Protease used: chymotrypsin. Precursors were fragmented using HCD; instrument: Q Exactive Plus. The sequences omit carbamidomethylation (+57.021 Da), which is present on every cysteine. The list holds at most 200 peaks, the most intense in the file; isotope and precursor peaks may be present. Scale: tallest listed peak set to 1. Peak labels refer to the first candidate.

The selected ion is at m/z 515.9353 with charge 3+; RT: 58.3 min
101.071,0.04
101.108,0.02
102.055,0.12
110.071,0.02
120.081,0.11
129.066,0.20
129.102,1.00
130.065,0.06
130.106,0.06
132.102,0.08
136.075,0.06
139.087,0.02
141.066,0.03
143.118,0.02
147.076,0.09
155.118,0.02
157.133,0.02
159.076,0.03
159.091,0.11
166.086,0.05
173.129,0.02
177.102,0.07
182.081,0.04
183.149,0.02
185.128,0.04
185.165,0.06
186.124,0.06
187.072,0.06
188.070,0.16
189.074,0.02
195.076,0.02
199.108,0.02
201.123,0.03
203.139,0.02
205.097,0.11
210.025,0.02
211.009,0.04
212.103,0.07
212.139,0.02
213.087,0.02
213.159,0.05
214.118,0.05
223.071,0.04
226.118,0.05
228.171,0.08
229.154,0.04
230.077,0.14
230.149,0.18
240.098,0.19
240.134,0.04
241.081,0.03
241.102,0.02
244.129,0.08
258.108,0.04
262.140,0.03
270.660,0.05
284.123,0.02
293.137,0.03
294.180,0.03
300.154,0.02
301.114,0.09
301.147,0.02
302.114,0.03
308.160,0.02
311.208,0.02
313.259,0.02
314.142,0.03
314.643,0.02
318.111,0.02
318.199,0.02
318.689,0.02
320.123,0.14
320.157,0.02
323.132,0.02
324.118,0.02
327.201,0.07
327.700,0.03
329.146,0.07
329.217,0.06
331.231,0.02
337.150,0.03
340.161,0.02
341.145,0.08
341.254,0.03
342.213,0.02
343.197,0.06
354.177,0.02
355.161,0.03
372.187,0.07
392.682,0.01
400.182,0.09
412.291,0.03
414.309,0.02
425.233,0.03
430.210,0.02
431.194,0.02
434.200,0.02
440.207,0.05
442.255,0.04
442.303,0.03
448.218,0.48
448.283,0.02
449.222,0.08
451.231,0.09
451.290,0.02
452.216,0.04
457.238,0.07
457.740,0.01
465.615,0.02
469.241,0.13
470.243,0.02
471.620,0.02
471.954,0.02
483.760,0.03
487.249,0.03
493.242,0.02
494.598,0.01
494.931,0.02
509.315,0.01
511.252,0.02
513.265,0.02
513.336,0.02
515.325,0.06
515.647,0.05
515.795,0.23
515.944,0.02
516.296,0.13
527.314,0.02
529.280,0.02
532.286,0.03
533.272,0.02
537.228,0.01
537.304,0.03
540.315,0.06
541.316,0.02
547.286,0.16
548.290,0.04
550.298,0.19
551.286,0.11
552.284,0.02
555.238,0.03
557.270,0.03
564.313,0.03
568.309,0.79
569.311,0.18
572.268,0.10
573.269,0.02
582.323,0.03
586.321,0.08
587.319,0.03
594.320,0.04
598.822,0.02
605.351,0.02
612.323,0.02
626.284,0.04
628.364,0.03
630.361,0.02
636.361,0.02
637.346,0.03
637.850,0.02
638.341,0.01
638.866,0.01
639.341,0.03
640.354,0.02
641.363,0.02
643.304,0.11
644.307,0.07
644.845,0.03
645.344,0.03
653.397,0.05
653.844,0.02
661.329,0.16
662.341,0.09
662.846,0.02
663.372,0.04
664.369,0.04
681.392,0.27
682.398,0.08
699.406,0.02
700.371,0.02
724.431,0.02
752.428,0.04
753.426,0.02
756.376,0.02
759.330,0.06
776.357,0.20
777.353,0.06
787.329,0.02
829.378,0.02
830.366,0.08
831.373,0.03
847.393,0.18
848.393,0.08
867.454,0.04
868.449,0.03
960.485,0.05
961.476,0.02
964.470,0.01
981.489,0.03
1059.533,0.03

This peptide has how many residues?
Its length is 13 residues.

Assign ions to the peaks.
101.071 → immonium Q
101.108 → immonium K
102.055 → a1
157.133 → int IA-CO
159.076 → int AD-CO
159.091 → immonium W
185.128 → int IA
185.165 → int VI-CO
186.124 → int NV-CO
187.072 → int AD
205.097 → y1
212.139 → int TK-H2O
213.159 → int VI
214.118 → int NV
228.171 → int KV
230.077 → int DN
230.149 → int TK
240.098 → b2-H2O
241.081 → b2-NH3
241.102 → b2-H2O M+1
244.129 → b4++
258.108 → b2
300.154 → int IAD
301.114 → int ADN
302.114 → y2-H2O
311.208 → int TKV-H2O
320.123 → y2
329.146 → int DNV
329.217 → int TKV
341.145 → b3-H2O
341.254 → int KVI
342.213 → int NVK
343.197 → int VKD
400.182 → int ADNV
412.291 → int KVIA
430.210 → y3-H2O
431.194 → y3-NH3
442.303 → int TKVI
448.218 → y3
449.222 → y3 M+1
457.238 → int DNVK
469.241 → b4-H2O
470.243 → b4-H2O M+1
487.249 → b4
529.280 → y4-H2O
547.286 → y4
548.290 → y4 M+1
568.309 → b5-H2O
569.311 → b5-H2O M+1
586.321 → b5
587.319 → b5 M+1
594.320 → y10++
644.845 → y11++
645.344 → y11++ M+1
661.329 → y5
662.341 → b12-H2O++
662.846 → b12-H2O++ M+1
681.392 → b6-H2O
682.398 → b6-H2O M+1
699.406 → b6
752.428 → b7-H2O
753.426 → b7-H2O M+1
759.330 → y6-NH3
776.357 → y6
829.378 → y7-H2O
830.366 → y7-NH3
831.373 → y7-NH3 M+1
847.393 → y7
848.393 → y7 M+1
867.454 → b8-H2O
960.485 → y8
981.489 → b9-H2O

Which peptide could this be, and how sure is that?
1) EQTKVIADNVKDW 0.99